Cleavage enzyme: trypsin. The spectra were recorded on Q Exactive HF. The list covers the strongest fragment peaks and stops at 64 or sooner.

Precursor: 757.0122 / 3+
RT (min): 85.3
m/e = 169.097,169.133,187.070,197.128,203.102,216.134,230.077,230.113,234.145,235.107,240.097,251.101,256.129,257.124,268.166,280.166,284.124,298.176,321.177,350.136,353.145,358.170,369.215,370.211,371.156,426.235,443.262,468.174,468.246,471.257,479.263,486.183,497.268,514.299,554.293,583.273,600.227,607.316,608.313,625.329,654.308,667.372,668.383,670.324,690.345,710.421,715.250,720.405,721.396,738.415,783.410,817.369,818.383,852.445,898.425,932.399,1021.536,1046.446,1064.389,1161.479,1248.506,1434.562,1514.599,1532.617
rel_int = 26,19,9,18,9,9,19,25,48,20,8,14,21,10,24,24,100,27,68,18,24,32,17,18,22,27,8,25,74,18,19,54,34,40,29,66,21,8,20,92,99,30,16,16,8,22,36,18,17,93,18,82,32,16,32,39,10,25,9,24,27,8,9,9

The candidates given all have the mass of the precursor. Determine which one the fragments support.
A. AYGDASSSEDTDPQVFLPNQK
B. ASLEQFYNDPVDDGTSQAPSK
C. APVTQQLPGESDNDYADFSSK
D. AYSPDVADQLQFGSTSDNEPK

C: APVTQQLPGESDNDYADFSSK.

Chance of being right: 0.99
Fragment ions: 169.10 -> b2, 169.13 -> internal PV-CO, 187.07 -> internal GE, 197.13 -> internal PV, 216.13 -> y2-H2O, 230.08 -> internal DN, 230.11 -> internal TQ, 234.15 -> y2, 235.11 -> internal YA, 257.12 -> internal QQ, 268.17 -> b3, 280.17 -> internal PVT-H2O, 284.12 -> internal PGE, 298.18 -> internal PVT, 321.18 -> y3, 350.14 -> internal DYA, 358.17 -> internal TQQ, 369.22 -> b4, 370.21 -> internal QQL, 371.16 -> internal PGES, 426.24 -> internal PVTQ, 468.25 -> y4, 471.26 -> internal TQQL, 479.26 -> b5-H2O, 486.18 -> internal PGESD, 497.27 -> b5, 554.29 -> internal PVTQQ, 583.27 -> y5, 600.23 -> internal PGESDN, 607.32 -> b6-H2O, 608.31 -> b6-NH3, 625.33 -> b6, 654.31 -> y6, 710.42 -> a7, 720.41 -> b7-H2O, 721.40 -> b7-NH3, 738.42 -> b7, 817.37 -> y7, 932.40 -> y8, 1021.54 -> b10, 1046.45 -> y9, 1161.48 -> y10, 1248.51 -> y11, 1434.56 -> y13, 1514.60 -> y14-NH3